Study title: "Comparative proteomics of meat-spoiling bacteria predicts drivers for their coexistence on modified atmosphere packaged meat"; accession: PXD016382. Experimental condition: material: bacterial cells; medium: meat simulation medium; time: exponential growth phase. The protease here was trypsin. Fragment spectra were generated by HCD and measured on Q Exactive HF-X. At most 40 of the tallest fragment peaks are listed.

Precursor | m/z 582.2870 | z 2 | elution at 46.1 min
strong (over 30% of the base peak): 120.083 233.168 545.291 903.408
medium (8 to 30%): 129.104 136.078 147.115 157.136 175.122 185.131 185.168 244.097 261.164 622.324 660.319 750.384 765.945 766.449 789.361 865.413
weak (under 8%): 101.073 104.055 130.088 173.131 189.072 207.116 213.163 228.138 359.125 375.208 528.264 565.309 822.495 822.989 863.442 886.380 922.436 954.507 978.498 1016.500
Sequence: FLNEDPWSR
How sure: 99%
Calculated mass: 1162.5407 Da; Intensity explained: 67%; Backbone bonds with an ion: 6 of 8; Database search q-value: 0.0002; Observed mass: 1162.559 Da
Marked peaks: y1 at 175.122, y4 at 545.291, y5 at 660.319, y6 at 789.361, y7 at 903.408, y8 at 1016.500, b2 at 261.164, b3 at 375.208, y4-NH3 at 528.264, y7-NH3 at 886.380, a2 at 233.168, int(LN) at 228.138, int(NE) at 244.097, int(NED) at 359.125, Imm-F at 120.083